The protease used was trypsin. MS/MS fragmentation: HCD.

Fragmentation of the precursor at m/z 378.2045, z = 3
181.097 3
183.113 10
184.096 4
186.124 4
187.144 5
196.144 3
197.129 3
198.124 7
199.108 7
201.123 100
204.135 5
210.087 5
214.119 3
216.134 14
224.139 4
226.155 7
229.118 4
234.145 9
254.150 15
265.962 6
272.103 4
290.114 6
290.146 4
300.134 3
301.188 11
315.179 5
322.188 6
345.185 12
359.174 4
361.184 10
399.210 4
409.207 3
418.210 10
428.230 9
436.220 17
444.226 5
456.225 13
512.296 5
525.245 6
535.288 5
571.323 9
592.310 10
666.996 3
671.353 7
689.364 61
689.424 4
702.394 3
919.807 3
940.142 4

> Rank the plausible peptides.
DISKPGVW[Oxidation]SK [0.90]

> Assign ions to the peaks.
- 201.123: a2
- 689.364: y6
- 436.220: y3
- 254.150: int PGV
- 216.134: y2-H2O
- 456.225: int PGVW[Oxidation]
- 345.185: y6 2+
- 418.210: y3-H2O
- 592.310: y5
- 234.145: y2
- 671.353: y6-H2O
- 226.155: int KP
- 290.114: int W[Oxidation]S
- 535.288: y4
- 272.103: int W[Oxidation]S-H2O
- 229.118: b2
- 359.174: int GVW[Oxidation]